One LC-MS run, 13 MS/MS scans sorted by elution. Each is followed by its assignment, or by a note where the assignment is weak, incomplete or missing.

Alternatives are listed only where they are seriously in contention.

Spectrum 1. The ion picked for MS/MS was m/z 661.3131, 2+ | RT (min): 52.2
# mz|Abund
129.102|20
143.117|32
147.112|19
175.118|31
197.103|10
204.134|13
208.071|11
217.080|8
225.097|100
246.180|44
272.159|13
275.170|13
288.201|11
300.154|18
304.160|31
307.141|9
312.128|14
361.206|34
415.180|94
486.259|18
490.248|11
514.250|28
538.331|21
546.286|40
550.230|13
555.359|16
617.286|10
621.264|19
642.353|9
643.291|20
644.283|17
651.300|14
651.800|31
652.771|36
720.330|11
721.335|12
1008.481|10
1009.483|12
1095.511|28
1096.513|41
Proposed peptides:
  SHSSSISETEAGK with an M+2 precursor (0.99)
PTMs: none; Explained intensity: 36%
Ions assigned:
| m/z | ion |
|---|---|
| 147.112 | y1 +K |
| 204.134 | y2 +G |
| 275.170 | y3 +A |
| 721.335 | y7 |
| 1008.481 | y10 +SSI |
| 1095.511 | y11 +S |
| 225.097 | b2 +SH |
| 312.128 | b3 +S |
| 129.102 | y1-H2O |
| 197.103 | a2 |
| 651.300 | parent-H2O^2+ |
| 651.800 | parent-H2O^2+ 13C |
| 1009.483 | y10 13C |
| 1096.513 | y11 13C |

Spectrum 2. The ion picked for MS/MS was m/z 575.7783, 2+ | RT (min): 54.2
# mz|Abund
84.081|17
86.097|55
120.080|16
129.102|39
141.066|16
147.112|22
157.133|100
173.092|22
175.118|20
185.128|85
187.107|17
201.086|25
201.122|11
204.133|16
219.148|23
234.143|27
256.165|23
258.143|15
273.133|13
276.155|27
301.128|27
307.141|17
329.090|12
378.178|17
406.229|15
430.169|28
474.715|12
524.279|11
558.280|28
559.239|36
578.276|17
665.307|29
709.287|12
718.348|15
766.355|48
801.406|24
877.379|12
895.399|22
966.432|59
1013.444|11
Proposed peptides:
  ALAETSGDTTK[Carbamidomethyl] (0.35)
Ions assigned:
| m/z | ion |
|---|---|
| 204.133 | y1 +K[Carbamidomethyl] |
| 406.229 | y3 +TT |
| 578.276 | y5 +GD |
| 665.307 | y6 +S |
| 766.355 | y7 +T |
| 895.399 | y8 +E |
| 966.432 | y9 +A |
| 185.128 | b2 +AL |
| 256.165 | b3 +A |
| 187.107 | y1-NH3 |
| 877.379 | y8-H2O |
| 474.715 | y9-H2O^2+ |
| 157.133 | a2 |
| 173.092 | internal AE-CO |
| 201.086 | internal AE |
| 86.097 | immonium L/I |

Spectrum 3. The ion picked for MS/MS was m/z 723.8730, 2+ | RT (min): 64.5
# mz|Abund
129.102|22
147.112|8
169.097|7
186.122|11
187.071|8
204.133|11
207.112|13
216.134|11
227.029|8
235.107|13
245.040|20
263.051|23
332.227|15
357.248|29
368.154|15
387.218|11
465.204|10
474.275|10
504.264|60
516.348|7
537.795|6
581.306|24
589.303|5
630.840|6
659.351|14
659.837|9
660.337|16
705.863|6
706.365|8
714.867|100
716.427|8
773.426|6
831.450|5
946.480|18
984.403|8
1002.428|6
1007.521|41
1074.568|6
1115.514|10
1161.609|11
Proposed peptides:
  EGVSKDDAEALK[Carbamidomethyl]K (0.70)
Ions assigned:
| m/z | ion |
|---|---|
| 147.112 | y1 +K |
| 332.227 | y2 +K[Carbamidomethyl] |
| 516.348 | y4 +AL |
| 716.427 | y6 +AE |
| 831.450 | y7 +D |
| 946.480 | y8 +D |
| 1074.568 | y9 +K |
| 537.795 | y9^2+ |
| 1161.609 | y10 +S |
| 581.306 | y10^2+ |
| 630.840 | y11^2+ +V |
| 659.351 | y12^2+ +G |
| 187.071 | b2 +EG |
| 1002.428 | b10 |
| 1115.514 | b11 +L |
| 129.102 | y1-H2O |
| 714.867 | parent-H2O^2+ |
| 216.134 | internal SK |

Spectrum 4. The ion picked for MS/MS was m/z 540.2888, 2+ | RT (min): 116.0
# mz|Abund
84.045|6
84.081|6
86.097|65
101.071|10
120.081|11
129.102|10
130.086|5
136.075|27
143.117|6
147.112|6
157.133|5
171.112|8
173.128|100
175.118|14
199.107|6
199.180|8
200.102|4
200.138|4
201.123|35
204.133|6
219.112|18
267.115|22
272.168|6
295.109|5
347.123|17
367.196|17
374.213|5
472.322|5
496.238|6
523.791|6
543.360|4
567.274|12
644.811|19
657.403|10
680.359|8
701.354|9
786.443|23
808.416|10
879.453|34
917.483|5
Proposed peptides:
  TVAGAIAE[Carbamidomethyl]YK (0.25)
  TVAGAIAEYK[Carbamidomethyl] (0.05)
Too few site-determining ions to place the modification firmly.
Ions assigned, taking the likeliest candidate:
| m/z | ion |
|---|---|
| 147.112 | y1 +K |
| 496.238 | y3 +E[Carbamidomethyl]Y |
| 567.274 | y4 +A |
| 680.359 | y5 +I |
| 808.416 | y7 +GA |
| 879.453 | y8 +A |
| 201.123 | b2 +TV |
| 129.102 | y1-H2O |
| 130.086 | y1-NH3 |
| 367.196 | y6-H2O^2+ |
| 173.128 | a2 |
| 143.117 | internal VA-CO |
| 171.112 | internal VA |
| 200.102 | internal AGA |
| 84.081 | immonium K-NH3 |
| 86.097 | immonium L/I |
| 136.075 | immonium Y |

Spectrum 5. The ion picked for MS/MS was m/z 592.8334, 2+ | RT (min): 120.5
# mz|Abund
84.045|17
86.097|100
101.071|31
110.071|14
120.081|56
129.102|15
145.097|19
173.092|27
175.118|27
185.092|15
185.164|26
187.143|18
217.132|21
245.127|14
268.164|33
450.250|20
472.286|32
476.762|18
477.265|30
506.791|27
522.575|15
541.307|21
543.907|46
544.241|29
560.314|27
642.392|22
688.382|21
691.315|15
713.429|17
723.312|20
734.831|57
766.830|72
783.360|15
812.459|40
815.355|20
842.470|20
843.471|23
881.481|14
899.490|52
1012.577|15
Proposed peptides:
  ATLSGTISKH[Carbamidomethyl]L (0.20)
  ATLSGTISK[Carbamidomethyl]HL (0.15)
Too few site-determining ions to place the modification firmly.
Ions assigned, taking the likeliest candidate:
| m/z | ion |
|---|---|
| 541.307 | y4 |
| 812.459 | y7 +GTI |
| 899.490 | y8 +S |
| 450.250 | y8^2+ |
| 1012.577 | y9 +L |
| 506.791 | y9^2+ |
| 173.092 | b2 +AT |
| 881.481 | y8-H2O |
| 268.164 | b3-H2O |
| 145.097 | a2 |
| 86.097 | immonium L/I |
| 110.071 | immonium H |

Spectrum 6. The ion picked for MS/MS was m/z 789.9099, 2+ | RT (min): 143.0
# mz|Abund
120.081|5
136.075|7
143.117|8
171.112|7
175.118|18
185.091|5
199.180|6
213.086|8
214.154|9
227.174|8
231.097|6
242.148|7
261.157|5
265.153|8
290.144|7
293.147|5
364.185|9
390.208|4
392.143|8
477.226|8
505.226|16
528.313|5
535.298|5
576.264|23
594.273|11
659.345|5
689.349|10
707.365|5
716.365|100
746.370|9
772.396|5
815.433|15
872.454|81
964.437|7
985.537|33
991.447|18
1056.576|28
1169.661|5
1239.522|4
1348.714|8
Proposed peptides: none found

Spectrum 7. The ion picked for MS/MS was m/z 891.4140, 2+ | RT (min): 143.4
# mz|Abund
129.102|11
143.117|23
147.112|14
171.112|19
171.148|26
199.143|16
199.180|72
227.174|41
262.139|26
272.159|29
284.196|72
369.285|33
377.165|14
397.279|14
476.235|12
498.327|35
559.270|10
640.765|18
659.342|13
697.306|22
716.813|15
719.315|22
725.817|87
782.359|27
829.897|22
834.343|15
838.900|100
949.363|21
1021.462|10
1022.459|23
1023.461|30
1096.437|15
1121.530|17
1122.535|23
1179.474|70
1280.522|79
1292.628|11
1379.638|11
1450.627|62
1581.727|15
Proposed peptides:
  IIGIM[Carbamidomethyl]TFDDGGEVDDK (0.65)
Ions assigned:
| m/z | ion |
|---|---|
| 147.112 | y1 +K |
| 262.139 | y2 +D |
| 377.165 | y3 +D |
| 476.235 | y4 +V |
| 719.315 | y7 +GGE |
| 834.343 | y8 +D |
| 949.363 | y9 +D |
| 1096.437 | y10 +F |
| 227.174 | b2 +II |
| 284.196 | b3 +G |
| 397.279 | b4 +I |
| 129.102 | y1-H2O |
| 1179.474 | y11-H2O |
| 199.180 | a2 |
| 369.285 | a4 |

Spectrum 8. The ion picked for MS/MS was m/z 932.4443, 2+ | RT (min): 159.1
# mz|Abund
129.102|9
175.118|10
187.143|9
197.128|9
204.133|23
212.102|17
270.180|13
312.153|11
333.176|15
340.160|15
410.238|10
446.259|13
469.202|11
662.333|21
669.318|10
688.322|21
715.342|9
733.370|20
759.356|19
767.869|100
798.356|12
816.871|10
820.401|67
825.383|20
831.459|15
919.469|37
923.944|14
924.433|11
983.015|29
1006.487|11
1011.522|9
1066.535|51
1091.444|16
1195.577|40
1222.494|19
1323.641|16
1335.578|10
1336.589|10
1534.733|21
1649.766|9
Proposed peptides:
  VAVVSAIMSSNDPEEASR with an M+2 precursor (0.80)
Ions assigned:
| m/z | ion |
|---|---|
| 175.118 | y1 +R |
| 688.322 | y6 |
| 1091.444 | y10 |
| 1222.494 | y11 +M |
| 1335.578 | y12 +I |
| 270.180 | b3 +VAV |
| 1336.589 | y12 13C |

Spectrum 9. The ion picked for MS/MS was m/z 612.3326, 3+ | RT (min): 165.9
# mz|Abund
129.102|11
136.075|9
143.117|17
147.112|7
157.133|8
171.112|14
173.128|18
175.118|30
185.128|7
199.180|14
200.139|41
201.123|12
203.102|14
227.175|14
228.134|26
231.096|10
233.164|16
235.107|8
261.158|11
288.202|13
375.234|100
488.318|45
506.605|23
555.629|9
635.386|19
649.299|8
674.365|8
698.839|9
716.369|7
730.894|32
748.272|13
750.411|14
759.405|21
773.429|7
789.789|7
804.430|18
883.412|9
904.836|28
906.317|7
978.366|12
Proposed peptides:
  [Carbamidomethyl]-AVFPGSQGGPLEHVIAAK (0.35)
Ions assigned:
| m/z | ion |
|---|---|
| 147.112 | y1 +K |
| 730.894 | y15^2+ |
| 804.430 | y16^2+ +F |
| 228.134 | b2 +[Carbamidomethyl]-AV |
| 129.102 | y1-H2O |
| 201.123 | y2-NH3 |
| 750.411 | y7-NH3 |
| 200.139 | a2 |

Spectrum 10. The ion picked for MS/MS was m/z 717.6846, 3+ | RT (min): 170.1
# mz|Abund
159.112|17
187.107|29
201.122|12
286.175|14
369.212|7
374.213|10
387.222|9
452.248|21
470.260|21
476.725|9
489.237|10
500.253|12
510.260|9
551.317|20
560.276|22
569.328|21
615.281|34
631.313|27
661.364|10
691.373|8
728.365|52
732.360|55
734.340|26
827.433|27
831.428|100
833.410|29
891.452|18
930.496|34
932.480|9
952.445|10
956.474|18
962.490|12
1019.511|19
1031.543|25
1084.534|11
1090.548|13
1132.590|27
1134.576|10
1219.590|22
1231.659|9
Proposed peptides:
  YRDILTEAGAEVLDNQM[Carbamidomethyl]R (0.20)
  YRDILTEAGAEVLD[Carbamidomethyl]NQMR (0.15)
Too few site-determining ions to place the modification firmly.
Ions assigned, taking the likeliest candidate:
| m/z | ion |
|---|---|
| 661.364 | b5 |
| 891.452 | b7 +TE |
| 962.490 | b8 +A |
| 1019.511 | b9 +G |
| 510.260 | b9^2+ |
| 1090.548 | b10 +A |
| 1219.590 | b11 +E |

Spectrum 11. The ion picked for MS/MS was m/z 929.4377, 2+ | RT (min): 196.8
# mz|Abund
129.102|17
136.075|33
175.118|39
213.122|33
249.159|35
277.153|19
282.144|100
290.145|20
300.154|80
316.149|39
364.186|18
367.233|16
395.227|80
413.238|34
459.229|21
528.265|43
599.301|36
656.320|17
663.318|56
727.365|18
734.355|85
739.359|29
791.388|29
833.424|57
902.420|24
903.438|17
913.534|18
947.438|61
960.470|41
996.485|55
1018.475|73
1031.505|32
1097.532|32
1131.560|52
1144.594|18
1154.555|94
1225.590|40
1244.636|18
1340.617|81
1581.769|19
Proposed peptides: unknown

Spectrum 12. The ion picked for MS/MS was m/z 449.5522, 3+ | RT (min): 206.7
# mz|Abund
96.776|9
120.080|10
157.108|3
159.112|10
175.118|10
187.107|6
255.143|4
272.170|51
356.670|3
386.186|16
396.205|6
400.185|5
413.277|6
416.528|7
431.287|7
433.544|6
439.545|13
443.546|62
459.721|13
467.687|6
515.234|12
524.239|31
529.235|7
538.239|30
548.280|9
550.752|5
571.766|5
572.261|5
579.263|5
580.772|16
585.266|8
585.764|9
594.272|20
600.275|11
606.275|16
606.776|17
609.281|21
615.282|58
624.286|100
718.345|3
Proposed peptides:
  VSILGFGSFEPR + a calcium ion in place of two protons (+37.947 Da) (site open) (0.90)
Ions assigned:
| m/z | ion |
|---|---|
| 175.118 | y1 +R |
| 272.170 | y2 +P |
| 467.687 | y8^2+ |
| 580.772 | y10^2+ +IL |
| 624.286 | y11^2+ +S |
| 416.528 | y11^3+ |
| 187.107 | b2 +VS |
| 413.277 | b4 +IL |
| 157.108 | y1-H2O |
| 255.143 | y2-NH3 |
| 571.766 | y10-H2O^2+ |
| 572.261 | y10-NH3^2+ |
| 615.282 | y11-H2O^2+ |
| 159.112 | a2 |
| 443.546 | parent-H2O^3+ |
| 120.080 | immonium F |

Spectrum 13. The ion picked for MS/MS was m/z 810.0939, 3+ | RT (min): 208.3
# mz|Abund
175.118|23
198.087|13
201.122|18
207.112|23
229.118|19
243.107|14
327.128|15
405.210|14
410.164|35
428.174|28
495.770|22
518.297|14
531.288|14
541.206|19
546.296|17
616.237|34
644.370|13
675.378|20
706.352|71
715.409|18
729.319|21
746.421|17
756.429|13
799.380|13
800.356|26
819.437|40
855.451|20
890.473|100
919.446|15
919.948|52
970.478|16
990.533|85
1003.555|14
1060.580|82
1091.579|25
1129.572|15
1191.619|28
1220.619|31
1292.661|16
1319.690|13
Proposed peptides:
  NLKDGVVEIQAEGDELALNELR with an M+3 precursor (0.90)
PTMs: none; Explained intensity: 11%
Ions assigned:
| m/z | ion |
|---|---|
| 175.118 | y1 +R |
| 531.288 | y4 +NEL |
| 644.370 | y5 +L |
| 715.409 | y6 +A |
| 1129.572 | y10 |
| 855.451 | b8 |
| 799.380 | b15^2+ |

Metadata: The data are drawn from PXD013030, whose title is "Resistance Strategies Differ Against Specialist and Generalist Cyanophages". Conditions of this sample: organism: Synechococcus; treatment: cyanophage infection. enzyme=trypsin. The measurements used Q Exactive as the mass spectrometer and HCD for fragmentation.